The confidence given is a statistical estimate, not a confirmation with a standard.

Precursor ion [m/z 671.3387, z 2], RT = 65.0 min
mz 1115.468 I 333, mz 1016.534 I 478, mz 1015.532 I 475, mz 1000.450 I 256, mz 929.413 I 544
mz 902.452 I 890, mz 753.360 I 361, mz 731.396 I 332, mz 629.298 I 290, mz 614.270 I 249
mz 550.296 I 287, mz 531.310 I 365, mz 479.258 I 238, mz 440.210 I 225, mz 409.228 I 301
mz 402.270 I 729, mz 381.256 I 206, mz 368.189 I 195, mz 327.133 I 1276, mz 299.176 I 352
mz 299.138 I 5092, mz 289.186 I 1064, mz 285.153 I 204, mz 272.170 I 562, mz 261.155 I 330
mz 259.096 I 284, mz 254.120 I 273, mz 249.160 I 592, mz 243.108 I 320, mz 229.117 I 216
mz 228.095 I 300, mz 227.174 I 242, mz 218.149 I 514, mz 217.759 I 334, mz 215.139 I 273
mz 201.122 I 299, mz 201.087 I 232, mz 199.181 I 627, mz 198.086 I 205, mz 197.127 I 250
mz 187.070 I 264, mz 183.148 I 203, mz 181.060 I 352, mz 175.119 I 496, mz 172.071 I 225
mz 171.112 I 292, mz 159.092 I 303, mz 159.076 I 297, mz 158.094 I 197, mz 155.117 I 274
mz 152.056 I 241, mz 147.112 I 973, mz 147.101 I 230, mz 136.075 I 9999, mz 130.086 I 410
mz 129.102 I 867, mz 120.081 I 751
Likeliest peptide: YYLGNAEEIAAK
Conf.: confident
Not ruled out: none
Modifications: none
Elemental formula: C61H92N14O20
Explained intensity: 68%
Backbone bonds with an ion: 8 of 11
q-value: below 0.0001
From protein: 2,3-bisphosphoglycerate-dependent phosphoglycerate mutase (gpmA, B4EST0)
Location: 228-239
Precursor neutral mass: 1340.663 Da
Fragment matches:
129.102	y1-H2O
130.086	y1-NH3
136.075	imm. Y
147.112	y1
171.112	internal-LG
172.071	internal-GN
201.087	internal-AE
201.122	y2-NH3
218.149	y2
243.108	internal-GNA
285.153	internal-LGN
289.186	y3
299.138	a2
327.133	b2
402.270	y4
440.210	b3
531.310	y5
731.396	y7
902.452	y9
1015.532	y10
1016.534	y10 13C

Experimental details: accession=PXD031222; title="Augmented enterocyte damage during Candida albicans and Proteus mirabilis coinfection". Organisms in this study: Candida albicans and Proteus mirabilis HI4320. Sample conditions: strain: HI4320; medium: KBM cell culture medium; treatment: none (unconditioned medium); time: 5 h. Protease: trypsin. Data were collected on Q Exactive HF.